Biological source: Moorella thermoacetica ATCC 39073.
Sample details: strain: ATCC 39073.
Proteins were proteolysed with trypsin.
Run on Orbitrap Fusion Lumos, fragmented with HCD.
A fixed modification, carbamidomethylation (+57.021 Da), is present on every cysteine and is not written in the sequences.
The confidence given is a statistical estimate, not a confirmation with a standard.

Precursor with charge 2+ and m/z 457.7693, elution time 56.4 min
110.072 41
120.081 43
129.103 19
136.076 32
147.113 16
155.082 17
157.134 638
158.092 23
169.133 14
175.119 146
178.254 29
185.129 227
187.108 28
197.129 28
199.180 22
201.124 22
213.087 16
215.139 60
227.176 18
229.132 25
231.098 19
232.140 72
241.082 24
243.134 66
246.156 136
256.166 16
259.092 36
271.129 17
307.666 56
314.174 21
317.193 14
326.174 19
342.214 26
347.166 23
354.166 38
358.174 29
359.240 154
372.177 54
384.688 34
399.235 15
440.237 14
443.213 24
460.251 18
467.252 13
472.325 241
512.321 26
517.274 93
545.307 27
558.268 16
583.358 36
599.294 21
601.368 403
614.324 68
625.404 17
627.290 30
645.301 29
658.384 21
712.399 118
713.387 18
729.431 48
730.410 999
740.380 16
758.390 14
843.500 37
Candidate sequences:
1. ALEELLAR (confidence 0.45)
2. ALELELAR (confidence 0.30)
Measured neutral mass: 913.524 Da
Assignments, taking the likeliest candidate:
m/z 157.13: a2
m/z 158.09: y1-NH3
m/z 175.12: y1
m/z 185.13: b2
m/z 199.18: int(LL-CO)
m/z 215.14: int(LE-CO)
m/z 227.18: int(LL)
m/z 229.13: y2-NH3
m/z 231.10: int(EE-CO)
m/z 241.08: int(EE-H2O)
m/z 243.13: int(LE)
m/z 246.16: y2
m/z 259.09: int(EE)
m/z 314.17: b3
m/z 342.21: y3-NH3
m/z 354.17: int(LEE-H2O)
m/z 359.24: y3
m/z 372.18: int(LEE)
m/z 443.21: b4
m/z 472.33: y4
m/z 583.36: y5-H2O
m/z 601.37: y5
m/z 712.40: y6-H2O
m/z 713.39: y6-NH3
m/z 730.41: y6
m/z 843.50: y7
Probable second peptide in the scan: ALALLDAAR (2+), giving b3 256.17, y3 317.19, y5 545.31, y6 658.38, y7 729.43